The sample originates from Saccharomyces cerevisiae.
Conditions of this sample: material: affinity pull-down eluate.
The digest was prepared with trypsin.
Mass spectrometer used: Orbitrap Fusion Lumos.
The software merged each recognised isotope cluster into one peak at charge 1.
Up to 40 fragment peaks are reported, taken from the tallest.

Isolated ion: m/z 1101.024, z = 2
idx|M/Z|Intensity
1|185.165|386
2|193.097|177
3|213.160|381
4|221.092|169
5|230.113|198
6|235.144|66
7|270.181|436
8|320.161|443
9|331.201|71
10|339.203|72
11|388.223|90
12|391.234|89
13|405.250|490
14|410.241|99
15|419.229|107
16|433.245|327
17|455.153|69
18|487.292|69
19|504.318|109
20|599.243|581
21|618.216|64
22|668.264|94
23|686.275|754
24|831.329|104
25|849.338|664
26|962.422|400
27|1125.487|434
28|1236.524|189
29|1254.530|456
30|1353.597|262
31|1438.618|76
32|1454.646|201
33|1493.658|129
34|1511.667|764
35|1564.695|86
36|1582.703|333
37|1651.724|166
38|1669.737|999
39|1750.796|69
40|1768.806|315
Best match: LVGYVSAGTVEYLYSHDDGK[+27.9949] (likely); LVGYVSAGTVEYLYS[+27.9949]HDDGK (unlikely)
Precursor neutral mass: 2200.033 Da
Assigned peaks (top candidate): 185.17: a2; 193.10: internal GY-CO; 213.16: b2; 221.09: internal GY; 230.11: internal AGT; 270.18: b3; 320.16: internal VGY; 405.25: a4; 419.23: internal VGYV; 433.25: b4; 455.15: internal SHDD; 599.24: y5; 668.26: y6-H2O; 686.28: y6; 831.33: y7-H2O; 849.34: y7; 962.42: y8; 1125.49: y9; 1236.52: y10-H2O; 1254.53: y10; 1353.60: y11; 1454.65: y12; 1493.66: y13-H2O; 1511.67: y13; 1564.70: y14-H2O; 1582.70: y14; 1651.72: y15-H2O; 1669.74: y15; 1750.80: y16-H2O; 1768.81: y16